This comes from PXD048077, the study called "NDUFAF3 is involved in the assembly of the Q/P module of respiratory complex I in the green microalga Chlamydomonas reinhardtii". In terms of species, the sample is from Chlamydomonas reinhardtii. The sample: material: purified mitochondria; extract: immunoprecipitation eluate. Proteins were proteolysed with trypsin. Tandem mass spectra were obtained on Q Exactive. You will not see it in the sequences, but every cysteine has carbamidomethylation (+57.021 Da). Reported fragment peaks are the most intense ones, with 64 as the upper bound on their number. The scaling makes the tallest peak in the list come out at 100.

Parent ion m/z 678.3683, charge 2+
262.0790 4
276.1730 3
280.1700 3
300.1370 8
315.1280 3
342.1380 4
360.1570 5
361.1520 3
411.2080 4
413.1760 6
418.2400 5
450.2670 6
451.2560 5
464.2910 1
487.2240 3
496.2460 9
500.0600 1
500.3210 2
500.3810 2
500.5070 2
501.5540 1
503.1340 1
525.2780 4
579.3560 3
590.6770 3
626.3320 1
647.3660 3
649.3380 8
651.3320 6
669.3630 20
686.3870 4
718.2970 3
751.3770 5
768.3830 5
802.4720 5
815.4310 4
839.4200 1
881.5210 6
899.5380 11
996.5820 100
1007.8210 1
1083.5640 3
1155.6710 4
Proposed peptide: NSGTPPLTAVGSVR - probable, 90%
Monoisotopic mass: 1354.7205 Da
Error: +1.2 ppm
Matched intensity: 64%
Bonds covered: 6 of 13
Protein: EF-hand domain-containing protein (CHLRE_08g375200v5, A0A2K3DHN4)
Position in protein: 482-495
Organism: Chlamydomonas reinhardtii
Neutral mass: 1354.722 Da
Peaks accounted for: b4-H2O (342.1380) | b4 (360.1570) | y4 (418.2400) | y9^2+ (450.2670) | b7-H2O (649.3380) | precursor-H2O^2+ (669.3630) | b8-NH3 (751.3770) | b8 (768.3830) | y8 (802.4720) | b9 (839.4200) | y9-H2O (881.5210) | y9 (899.5380) | y10 (996.5820)